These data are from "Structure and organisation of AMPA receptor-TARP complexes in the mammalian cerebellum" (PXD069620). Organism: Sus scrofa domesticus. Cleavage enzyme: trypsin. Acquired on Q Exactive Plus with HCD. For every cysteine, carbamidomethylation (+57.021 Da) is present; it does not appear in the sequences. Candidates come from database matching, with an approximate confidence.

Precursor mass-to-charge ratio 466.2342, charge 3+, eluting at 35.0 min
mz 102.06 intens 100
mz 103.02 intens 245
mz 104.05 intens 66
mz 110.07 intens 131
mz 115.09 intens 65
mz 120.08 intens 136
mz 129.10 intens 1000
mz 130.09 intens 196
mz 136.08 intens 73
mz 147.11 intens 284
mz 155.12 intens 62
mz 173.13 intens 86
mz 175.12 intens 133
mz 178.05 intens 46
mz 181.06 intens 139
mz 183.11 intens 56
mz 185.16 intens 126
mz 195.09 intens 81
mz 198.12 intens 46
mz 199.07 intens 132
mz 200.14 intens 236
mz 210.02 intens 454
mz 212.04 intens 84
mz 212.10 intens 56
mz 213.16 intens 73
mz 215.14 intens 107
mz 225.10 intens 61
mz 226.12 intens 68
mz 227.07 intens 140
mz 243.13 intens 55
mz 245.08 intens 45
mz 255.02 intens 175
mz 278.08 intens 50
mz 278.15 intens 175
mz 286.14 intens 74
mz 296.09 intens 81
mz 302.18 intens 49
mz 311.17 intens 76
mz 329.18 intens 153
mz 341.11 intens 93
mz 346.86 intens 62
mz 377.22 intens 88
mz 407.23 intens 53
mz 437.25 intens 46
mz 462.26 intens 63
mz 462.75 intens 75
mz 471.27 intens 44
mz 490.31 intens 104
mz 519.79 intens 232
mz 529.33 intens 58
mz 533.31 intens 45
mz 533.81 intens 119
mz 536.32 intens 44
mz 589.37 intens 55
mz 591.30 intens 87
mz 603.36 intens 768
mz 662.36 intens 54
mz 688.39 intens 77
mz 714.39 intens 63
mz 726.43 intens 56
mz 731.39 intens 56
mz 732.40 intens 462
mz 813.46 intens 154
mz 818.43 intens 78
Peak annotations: y1 = 147.11 | y2 = 278.15 | y3 = 377.22 | y4 = 490.31 | y5 = 589.37 | y6 = 726.43 | y7 = 813.46 | y7^2 = 407.23 | y8^2 = 471.27 | y9^2 = 519.79 | y9^3 = 346.86 | b2 = 245.08 | y1-H2O = 129.10 | y1-NH3 = 130.09 | y8-H2O^2 = 462.26 | y8-NH3^2 = 462.75 | b2-H2O = 227.07 | b3-H2O = 341.11 | a1 = 102.06 | internal SHVL = 437.25 | internal PQSHVL = 662.36 | imm M = 104.05 | imm H = 110.07
Best match: EDNPQSHVLVMK
How sure: near certain
Alternative assignments: -
Theoretical neutral mass: 1395.6816 Da
Precursor error: -0.6 ppm
Explained intensity: 39%
Bonds covered: 10 of 11
Observed mass: 1395.681 Da
Stretches of unproven order: E1-D2